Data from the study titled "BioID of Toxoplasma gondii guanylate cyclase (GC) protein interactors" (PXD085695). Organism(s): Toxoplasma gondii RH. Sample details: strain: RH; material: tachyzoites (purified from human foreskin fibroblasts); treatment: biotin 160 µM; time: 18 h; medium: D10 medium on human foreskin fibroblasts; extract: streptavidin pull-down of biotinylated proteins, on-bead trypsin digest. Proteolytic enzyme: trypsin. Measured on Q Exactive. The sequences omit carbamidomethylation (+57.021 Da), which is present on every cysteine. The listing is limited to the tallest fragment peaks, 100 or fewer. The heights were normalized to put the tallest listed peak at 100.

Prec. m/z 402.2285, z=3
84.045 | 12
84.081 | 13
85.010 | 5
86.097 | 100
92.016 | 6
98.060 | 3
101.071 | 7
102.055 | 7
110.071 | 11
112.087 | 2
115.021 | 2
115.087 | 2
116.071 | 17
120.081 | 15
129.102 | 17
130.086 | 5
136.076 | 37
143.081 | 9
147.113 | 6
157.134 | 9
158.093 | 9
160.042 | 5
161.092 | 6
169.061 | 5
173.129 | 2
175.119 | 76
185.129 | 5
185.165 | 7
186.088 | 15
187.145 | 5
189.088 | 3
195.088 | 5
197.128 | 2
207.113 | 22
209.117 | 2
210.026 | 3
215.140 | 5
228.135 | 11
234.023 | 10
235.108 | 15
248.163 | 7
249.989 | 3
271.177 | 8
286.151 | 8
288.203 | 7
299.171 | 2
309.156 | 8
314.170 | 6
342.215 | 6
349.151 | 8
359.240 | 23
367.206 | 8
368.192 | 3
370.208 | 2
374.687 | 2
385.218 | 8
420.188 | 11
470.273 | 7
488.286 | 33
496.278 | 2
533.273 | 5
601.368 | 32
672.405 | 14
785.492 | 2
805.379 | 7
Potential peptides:
1. AYGQIALEAIR (99%)
Monoisotopic mass: 1203.6612 Da | Precursor mass error: +2.1 ppm | Intensity explained: 67%
Assignments: {"84.045": "imm. E-H2O", "86.097": "imm. L/I", "101.071": "imm. Q", "102.055": "imm. E", "112.087": "imm. R-NH3", "136.076": "imm. Y", "157.134": "IA-CO internal", "158.093": "y1-NH3", "175.119": "y1", "185.129": "IA internal", "186.088": "GQ internal", "207.113": "a2", "235.108": "b2", "271.177": "y2-NH3", "288.203": "y2", "299.171": "GQI internal", "314.170": "ALE internal", "342.215": "y3-NH3", "349.151": "YGQ internal", "359.240": "y3", "370.208": "GQIA internal", "420.188": "b4", "470.273": "y4-H2O", "488.286": "y4", "533.273": "b5", "601.368": "y5", "672.405": "y6", "785.492": "y7"}